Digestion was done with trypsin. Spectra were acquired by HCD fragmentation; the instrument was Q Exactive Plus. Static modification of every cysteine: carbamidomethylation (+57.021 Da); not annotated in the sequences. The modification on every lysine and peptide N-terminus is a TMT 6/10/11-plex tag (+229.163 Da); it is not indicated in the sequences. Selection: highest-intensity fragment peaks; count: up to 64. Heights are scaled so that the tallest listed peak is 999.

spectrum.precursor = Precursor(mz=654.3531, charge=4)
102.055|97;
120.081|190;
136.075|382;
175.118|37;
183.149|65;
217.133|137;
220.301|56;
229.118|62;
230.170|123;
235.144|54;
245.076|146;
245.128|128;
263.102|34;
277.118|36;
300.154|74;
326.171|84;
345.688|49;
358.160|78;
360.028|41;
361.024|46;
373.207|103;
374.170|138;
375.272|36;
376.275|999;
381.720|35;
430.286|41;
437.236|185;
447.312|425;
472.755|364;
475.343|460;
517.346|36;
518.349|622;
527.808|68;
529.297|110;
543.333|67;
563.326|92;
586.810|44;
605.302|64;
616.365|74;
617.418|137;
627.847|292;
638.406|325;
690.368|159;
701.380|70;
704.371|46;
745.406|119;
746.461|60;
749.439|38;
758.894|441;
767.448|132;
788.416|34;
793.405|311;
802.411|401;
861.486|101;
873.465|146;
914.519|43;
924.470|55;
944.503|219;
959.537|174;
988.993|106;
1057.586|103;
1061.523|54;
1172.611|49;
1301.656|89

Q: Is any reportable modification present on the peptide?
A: None to report.

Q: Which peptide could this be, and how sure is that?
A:
  DRELPTLAEFDSPFEYVK [very strong, 99%]

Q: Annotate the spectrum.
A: y1 (376.28), y2 (475.34), y3 (638.41), y4 (767.45), y5 (914.52), b7++ (527.81), b8++ (563.33), b9++ (627.85), b10++ (701.38), b11++ (758.89), b12++ (802.41), b14++ (924.47), b15++ (988.99), y4-H2O (749.44), b12-H2O++ (793.41), b16-H2O++ (1061.52), PF-CO internal (217.13), PF internal (245.13), FD internal (263.10), EF internal (277.12), PFE internal (374.17), immonium E (102.06), immonium F (120.08), immonium Y (136.08), whole tag (230.17)

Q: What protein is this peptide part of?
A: dTDP-4-dehydrorhamnose 3,5-epimerase (rfbC, A0A6P1ZQ69), residues 167 to 184.

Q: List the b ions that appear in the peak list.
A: b7, b8, b9, b10, b11, b12, b14 and b15.

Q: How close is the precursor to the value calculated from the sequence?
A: The mass error is +3.9 ppm, as the calculated m/z is 654.3506.

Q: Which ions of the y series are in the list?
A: y1, y2, y3, y4 and y5.